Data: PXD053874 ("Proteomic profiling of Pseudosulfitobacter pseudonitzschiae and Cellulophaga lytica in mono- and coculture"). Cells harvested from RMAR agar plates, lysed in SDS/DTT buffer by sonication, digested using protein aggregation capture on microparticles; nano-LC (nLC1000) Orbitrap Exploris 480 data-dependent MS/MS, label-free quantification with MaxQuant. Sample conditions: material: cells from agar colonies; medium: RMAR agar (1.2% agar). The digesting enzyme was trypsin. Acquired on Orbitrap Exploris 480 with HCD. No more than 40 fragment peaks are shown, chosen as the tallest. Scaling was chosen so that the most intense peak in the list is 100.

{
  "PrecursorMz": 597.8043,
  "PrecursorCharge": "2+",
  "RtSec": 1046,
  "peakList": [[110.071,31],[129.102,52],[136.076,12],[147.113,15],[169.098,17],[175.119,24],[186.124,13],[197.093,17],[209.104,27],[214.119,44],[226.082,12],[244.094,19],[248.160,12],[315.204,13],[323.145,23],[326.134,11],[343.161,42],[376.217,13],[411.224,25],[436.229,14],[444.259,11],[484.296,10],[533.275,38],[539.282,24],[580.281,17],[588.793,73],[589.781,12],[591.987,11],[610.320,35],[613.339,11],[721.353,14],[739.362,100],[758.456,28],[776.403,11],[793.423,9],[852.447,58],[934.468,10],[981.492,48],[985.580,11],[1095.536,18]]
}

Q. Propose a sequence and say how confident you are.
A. VNEIEAYQTK - 99%

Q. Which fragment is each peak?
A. 129.102 is y1-18, 136.076 is imm(Y), 147.113 is y1, 186.124 is a2, 197.093 is b2-17, 214.119 is b2, 226.082 is int. NE-18, 244.094 is int. NE, 248.160 is y2, 326.134 is b3-17, 343.161 is b3, 376.217 is y3, 539.282 is y4, 588.793 is p-18^2, 610.320 is y5, 721.353 is y6-18, 739.362 is y6, 852.447 is y7, 981.492 is y8, 1095.536 is y9

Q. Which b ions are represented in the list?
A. b2 and b3.